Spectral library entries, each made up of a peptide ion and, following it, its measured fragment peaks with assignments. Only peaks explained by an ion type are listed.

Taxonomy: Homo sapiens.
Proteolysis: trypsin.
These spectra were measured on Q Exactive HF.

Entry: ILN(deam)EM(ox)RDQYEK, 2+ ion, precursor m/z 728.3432
129.102 : 43 y1-H2O
130.086 : 28 y1-NH3
136.076 : 26 imm Y
147.113 : 48 y1
199.181 : 100 a2
227.176 : 23 b2
229.119 : 4 internal LN(deam)
258.145 : 26 y2-H2O
276.156 : 17 y2
293.116 : 4 internal YE
439.219 : 9 y3
493.224 : 5 y7++
525.747 : 26 y8-CH4SO++
548.742 : 4 y8-H2O++
557.745 : 22 y8++
567.280 : 11 y4
583.261 : 39 y9-CH4SO++
615.258 : 40 y9++
639.803 : 27 y10-CH4SO++
671.802 : 22 y10++
682.313 : 5 y5
696.347 : 45 prec-CH4SO++
719.345 : 9 prec-H2O++
889.415 : 8 b7
921.440 : 9 y7-CH4SO
953.471 : 4 b8-CH4SO
985.450 : 7 y7
1017.466 : 9 b8
1116.527 : 9 b9-CH4SO
1152.532 : 6 a9
1165.515 : 60 y9-CH4SO
1180.538 : 7 b9
1211.509 : 6 y9-H2O
1212.502 : 8 y9-NH3
1229.517 : 37 y9
1278.595 : 9 y10-CH4SO
1309.591 : 8 b10
1342.589 : 6 y10
Posterior probability: 99%

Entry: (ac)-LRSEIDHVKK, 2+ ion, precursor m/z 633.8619
110.072 : 39 imm H
128.107 : 4 a1
129.103 : 63 y1-H2O
130.087 : 7 y1-NH3
147.113 : 18 y1
209.140 : 3 internal HV-CO
228.171 : 8 internal VK
237.135 : 5 internal HV
257.198 : 9 y2-H2O
258.182 : 3 y2-NH3
275.208 : 40 y2
295.177 : 1 b2-NH3
312.204 : 1 b2
365.230 : 2 internal HVK
374.277 : 7 y3
378.699 : 1 b6++
438.223 : 9 b7-H2O++
447.228 : 52 b7++
487.758 : 2 b8-H2O++
496.763 : 11 b8++
510.267 : 2 b4-H2O
511.337 : 14 y4
528.279 : 4 b4
551.805 : 5 b9-H2O++
556.318 : 3 y9++
560.811 : 23 b9++
624.858 : 100 prec-H2O++
641.365 : 3 b5
738.379 : 7 b6-H2O
739.362 : 2 b6-NH3
756.390 : 77 b6
865.453 : 3 a7
875.440 : 7 b7-H2O
893.450 : 41 b7
937.515 : 2 y8-H2O
955.525 : 6 y8
964.523 : 26 a8
974.509 : 5 b8-H2O
975.500 : 3 b8-NH3
992.519 : 34 b8
1120.614 : 5 b9
Posterior probability: 85%